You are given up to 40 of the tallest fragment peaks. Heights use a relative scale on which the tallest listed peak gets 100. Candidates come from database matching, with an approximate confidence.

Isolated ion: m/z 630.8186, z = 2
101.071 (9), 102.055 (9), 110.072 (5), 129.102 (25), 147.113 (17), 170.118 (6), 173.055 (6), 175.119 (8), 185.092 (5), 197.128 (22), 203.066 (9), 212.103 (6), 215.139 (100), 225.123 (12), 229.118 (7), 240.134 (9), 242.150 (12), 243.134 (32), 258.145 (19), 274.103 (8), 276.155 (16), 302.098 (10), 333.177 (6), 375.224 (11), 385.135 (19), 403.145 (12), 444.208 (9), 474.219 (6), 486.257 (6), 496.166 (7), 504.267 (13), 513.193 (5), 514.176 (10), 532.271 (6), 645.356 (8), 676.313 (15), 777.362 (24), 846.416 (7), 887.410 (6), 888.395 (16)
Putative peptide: EIIQTGDEVEK
Posterior probability: 99%
Modifications: none
Molecular formula: C53H89N13O22
Precursor mass error: -1.5 ppm
Share of listed intensity explained: 73%
Bonds covered: 7 of 10
Stretches of unproven order: E1-I2, I3-Q4, G6-D7
Fragment matches:
101.071 imm. Q
102.055 a1
129.102 y1-18
147.113 y1
173.055 GD internal
215.139 a2
225.123 b2-18
229.118 EV internal
242.150 IQ internal
243.134 b2
258.145 y2-18
274.103 TGD internal
276.155 y2
302.098 GDE internal
375.224 y3
403.145 TGDE internal
444.208 y8-18^2
486.257 y4-18
504.267 y4
676.313 y6
777.362 y7
887.410 y8-18
888.395 y8-17

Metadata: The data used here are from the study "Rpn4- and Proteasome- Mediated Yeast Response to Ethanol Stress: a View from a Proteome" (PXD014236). This sample is of Saccharomyces cerevisiae origin. Sample conditions: medium: YPD. Enzymatic digestion was performed using trypsin. The mass spectrometer was Q Exactive HF.